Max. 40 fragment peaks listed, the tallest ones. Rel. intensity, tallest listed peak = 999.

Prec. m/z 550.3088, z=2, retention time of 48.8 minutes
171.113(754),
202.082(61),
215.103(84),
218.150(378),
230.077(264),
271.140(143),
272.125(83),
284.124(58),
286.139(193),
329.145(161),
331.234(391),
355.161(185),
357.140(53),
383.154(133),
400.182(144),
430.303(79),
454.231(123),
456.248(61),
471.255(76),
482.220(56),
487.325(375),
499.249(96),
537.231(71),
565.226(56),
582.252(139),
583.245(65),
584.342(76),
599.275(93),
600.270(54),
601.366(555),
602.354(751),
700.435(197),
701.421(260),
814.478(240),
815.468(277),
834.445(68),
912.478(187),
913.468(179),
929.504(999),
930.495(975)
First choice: AVDNVNGVIAK [0.99]
Precursor error: -0.3 ppm | Bond coverage: 8 of 10 | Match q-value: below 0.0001 | From protein: Enolase (eno, O66778) | Precursor neutral mass: 1098.603 Da
Fragment ions:
171.113(754) <b2>,
202.082(61) <int DN-CO>,
215.103(84) <int VD>,
218.150(378) <y2>,
230.077(264) <int DN>,
271.140(143) <int VNG>,
272.125(83) <unassigned>,
284.124(58) <unassigned>,
286.139(193) <b3>,
329.145(161) <int VDN>,
331.234(391) <y3>,
355.161(185) <unassigned>,
357.140(53) <unassigned>,
383.154(133) <b4-NH3>,
400.182(144) <b4>,
430.303(79) <y4>,
454.231(123) <unassigned>,
456.248(61) <y9-H2O++>,
471.255(76) <a5>,
482.220(56) <b5-NH3>,
487.325(375) <y5>,
499.249(96) <b5>,
537.231(71) <unassigned>,
565.226(56) <unassigned>,
582.252(139) <unassigned>,
583.245(65) <unassigned>,
584.342(76) <y6-NH3>,
599.275(93) <unassigned>,
600.270(54) <unassigned>,
601.366(555) <y6>,
602.354(751) <unassigned>,
700.435(197) <y7>,
701.421(260) <unassigned>,
814.478(240) <y8>,
815.468(277) <unassigned>,
834.445(68) <unassigned>,
912.478(187) <y9-NH3>,
913.468(179) <unassigned>,
929.504(999) <y9>,
930.495(975) <unassigned>

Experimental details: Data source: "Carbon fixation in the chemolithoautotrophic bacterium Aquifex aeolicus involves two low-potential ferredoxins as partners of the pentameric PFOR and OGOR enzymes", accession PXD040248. Material from Aquifex aeolicus was analysed. Sample details: strain: VF5; material: cells; medium: SME mineral medium with thiosulfate under H2/CO2; time: late exponential phase; extract: total protein extract (5% SDS), S-Trap digestion. Proteins were digested with trypsin. Instrument = Q Exactive; fragmentation = HCD.